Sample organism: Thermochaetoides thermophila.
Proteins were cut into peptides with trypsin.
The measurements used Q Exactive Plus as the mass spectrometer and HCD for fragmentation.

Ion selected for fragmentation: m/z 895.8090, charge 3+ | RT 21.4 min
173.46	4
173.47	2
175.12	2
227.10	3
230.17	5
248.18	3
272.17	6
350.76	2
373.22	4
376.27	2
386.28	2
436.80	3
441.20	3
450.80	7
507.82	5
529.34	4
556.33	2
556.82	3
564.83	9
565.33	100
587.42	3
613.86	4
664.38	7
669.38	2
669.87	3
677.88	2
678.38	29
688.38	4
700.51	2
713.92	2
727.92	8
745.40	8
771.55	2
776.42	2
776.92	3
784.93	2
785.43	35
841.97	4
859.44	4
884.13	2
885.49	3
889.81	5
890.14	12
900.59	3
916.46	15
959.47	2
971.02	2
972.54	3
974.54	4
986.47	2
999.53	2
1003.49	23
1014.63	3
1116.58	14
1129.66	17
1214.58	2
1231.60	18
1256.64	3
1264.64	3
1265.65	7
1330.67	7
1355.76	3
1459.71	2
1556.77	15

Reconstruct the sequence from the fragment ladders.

Taking the precursor at m/z 895.8090 with its charge of 3+, we get a neutral mass of 2684.405 Da.

y series (read from the C-terminus; start 19.018, water plus a proton):
y1 175.12: +156.10 = R
y2 272.17: +97.05 = P
y3 373.22: +101.05 = T
y 688.38: +315.16 = an unread stretch
y 745.40: +57.02 = G
y 859.44: +114.04 = N
y 916.46: +57.02 = G
y 1003.49: +87.03 = S
y 1116.58: +113.09 = L/I
y 1231.60: +115.02 = D
y 1330.67: +99.07 = V
y 1459.71: +129.04 = E
y 1556.77: +97.06 = P
Step from the final y ion to the whole peptide (MH+): 1128.64 = an unread stretch

b ions: N-terminus first, starting mass one proton (1.007):
b1 587.42: +586.41 = K(+229.16) with the terminal +229.16
b2 700.51: +113.09 = L/I
b3 771.55: +71.04 = A
b4 900.59: +129.04 = E
b5 1014.63: +114.04 = N
b6 1129.66: +115.03 = D
b8 1355.76: +226.10 = a gap that fits E + P (order open)

Putting the steps together: [+229.1629]-K[+229.1629]LAENDPEVDLSGNG[315.16]TPR. This is not a full sequence. L is written for L/I.

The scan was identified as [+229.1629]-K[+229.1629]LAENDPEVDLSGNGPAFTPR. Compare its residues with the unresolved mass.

PAF accounts for the 315.16 gap (calc. 315.158).
Its calculated mass is 2684.418 Da, and the precursor gives 2684.405.

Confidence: 99%
Explained peaks:
y1 175.12
internal PE 227.10
intact tag 230.17
y2 272.17
b2 2+ 350.76
y3 373.22
b3 2+ 386.28
internal DPEV 441.20
b4 2+ 450.80
b5 2+ 507.82
b6-H2O 2+ 556.33
b6-NH3 2+ 556.82
b6 2+ 565.33
b1 587.42
b7 2+ 613.86
b8-H2O 2+ 669.38
b8-NH3 2+ 669.87
b8 2+ 678.38
y6 688.38
b2 700.51
b9 2+ 727.92
y7 745.40
b3 771.55
b10-H2O 2+ 776.42
b10-NH3 2+ 776.92
b10 2+ 785.43
b11 2+ 841.97
y8 859.44
b12 2+ 885.49
precursor-H2O 3+ 889.81
precursor-NH3 3+ 890.14
b4 900.59
y9 916.46
b14 2+ 971.02
y10-NH3 986.47
b15 2+ 999.53
y10 1003.49
b5 1014.63
y11 1116.58
b6 1129.66
y12-NH3 1214.58
y12 1231.60
y13 1330.67
b8 1355.76
y14 1459.71
y15 1556.77